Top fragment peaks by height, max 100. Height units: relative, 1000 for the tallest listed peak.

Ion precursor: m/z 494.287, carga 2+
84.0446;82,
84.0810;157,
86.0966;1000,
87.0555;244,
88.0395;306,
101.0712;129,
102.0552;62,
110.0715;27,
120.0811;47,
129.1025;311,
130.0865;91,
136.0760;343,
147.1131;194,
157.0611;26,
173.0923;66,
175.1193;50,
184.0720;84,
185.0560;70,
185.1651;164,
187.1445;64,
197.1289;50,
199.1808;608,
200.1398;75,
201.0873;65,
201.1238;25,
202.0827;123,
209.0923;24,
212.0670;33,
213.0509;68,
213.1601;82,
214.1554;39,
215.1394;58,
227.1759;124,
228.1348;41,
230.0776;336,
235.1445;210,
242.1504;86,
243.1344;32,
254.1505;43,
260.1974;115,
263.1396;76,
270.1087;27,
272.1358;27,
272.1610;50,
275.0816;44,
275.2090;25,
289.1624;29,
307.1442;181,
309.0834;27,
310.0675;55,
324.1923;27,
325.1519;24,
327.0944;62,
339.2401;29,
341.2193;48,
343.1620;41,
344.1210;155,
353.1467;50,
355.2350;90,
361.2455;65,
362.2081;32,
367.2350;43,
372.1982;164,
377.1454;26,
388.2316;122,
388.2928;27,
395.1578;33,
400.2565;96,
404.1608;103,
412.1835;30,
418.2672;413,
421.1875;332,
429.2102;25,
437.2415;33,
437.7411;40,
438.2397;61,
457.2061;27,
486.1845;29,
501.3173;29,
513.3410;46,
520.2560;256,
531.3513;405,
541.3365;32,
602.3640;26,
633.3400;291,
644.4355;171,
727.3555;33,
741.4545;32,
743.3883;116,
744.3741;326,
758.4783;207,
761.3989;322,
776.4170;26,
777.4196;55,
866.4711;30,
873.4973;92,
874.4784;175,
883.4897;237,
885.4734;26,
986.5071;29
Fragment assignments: L/I immonium 86.0966 | a2 199.1808 | y7-NH3 744.3741 | y7 761.3989 | y1-H2O 129.1025 | y5 633.3400 | y1 147.1131 | y8 874.4784 | y7-H2O^2 372.1982 | K-NH3 immonium 84.0810 | Q immonium 101.0712 | b2 227.1759 | y7-H2O 743.3883 | y1-NH3 130.0865 | b4 355.2350 | int. LGA 242.1504 | Q-NH3 immonium 84.0446 | y8^2 437.7411
Ranked matches:
#1 ILGAQSRN[Deamidated]K: 75%
#2 ILGAQ[Deamidated]SRNK: 15%
The fragments leave the site open.
Precursor neutral mass: 986.559 Da

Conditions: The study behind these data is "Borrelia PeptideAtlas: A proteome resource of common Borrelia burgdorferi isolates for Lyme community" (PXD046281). Organism: Borreliella burgdorferi. The sample: run type: fraction series; strain: B31-5A4; extract: total proteome, high pH reversed-phase fractionation; fraction: fraction 12.